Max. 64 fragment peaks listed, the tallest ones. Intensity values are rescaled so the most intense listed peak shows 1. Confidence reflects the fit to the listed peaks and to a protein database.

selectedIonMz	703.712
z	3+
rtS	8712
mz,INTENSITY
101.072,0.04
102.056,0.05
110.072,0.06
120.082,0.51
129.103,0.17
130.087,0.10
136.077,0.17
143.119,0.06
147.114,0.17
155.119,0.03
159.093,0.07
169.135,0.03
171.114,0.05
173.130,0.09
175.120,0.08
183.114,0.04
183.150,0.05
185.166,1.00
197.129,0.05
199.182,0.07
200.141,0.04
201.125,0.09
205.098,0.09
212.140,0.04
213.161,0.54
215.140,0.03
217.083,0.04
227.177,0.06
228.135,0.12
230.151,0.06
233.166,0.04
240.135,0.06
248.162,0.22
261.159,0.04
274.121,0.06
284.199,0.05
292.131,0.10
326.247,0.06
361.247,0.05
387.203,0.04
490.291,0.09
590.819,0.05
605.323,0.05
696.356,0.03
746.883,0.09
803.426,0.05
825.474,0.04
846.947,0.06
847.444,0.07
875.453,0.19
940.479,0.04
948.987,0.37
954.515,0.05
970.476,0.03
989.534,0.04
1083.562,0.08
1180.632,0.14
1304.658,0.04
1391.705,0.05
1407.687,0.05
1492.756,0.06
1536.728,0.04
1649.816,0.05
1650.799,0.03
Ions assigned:
- 185.166: a2
- 213.161: b2
- 120.082: F immonium
- 948.987: y17 2+
- 248.162: y2
- 875.453: y16 2+
- 147.114: y1
- 129.103: y1-H2O
- 130.087: y1-NH3
- 292.131: FGS internal
- 173.130: SI-CO internal
- 746.883: y13 2+
- 201.125: SI internal
- 490.291: y4
- 205.098: FG internal
- 847.444: y15 2+ iso1
- 230.151: y2-H2O
- 274.121: FGS-H2O internal
- 846.947: y15 2+
- 1492.756: y13
- 102.056: E immonium
- 803.426: y14 2+
- 605.323: y5
- 361.247: y3
- 1391.705: y12
- 197.129: IT-H2O internal
- 233.166: IF-CO internal
- 989.534: y8
- 940.479: y17-NH3 2+
- 183.114: SI-H2O internal
- 261.159: IF internal
- 215.140: IT internal
- 696.356: y12 2+
Sequence: VIFGSITSSIDRLDDELTK, probability 0.99
Modifications: none; Explained intensity: 72%; Bonds covered: 12 of 18; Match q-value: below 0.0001; From protein: Eukaryotic translation initiation factor 3 subunit C (NIP1, Q5AML1); Taxon: Candida albicans; Measured neutral mass: 2108.114 Da; Order not fixed by the main ion series: V1-I2, S8-D11, R12-D14

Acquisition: Sample organism: Candida albicans. Experimental condition: material: isolated mitochondria; extract: FASP trypsin digest. Peptides were generated by digestion with trypsin. The spectra come from LTQ Orbitrap Elite, and fragmentation was by HCD.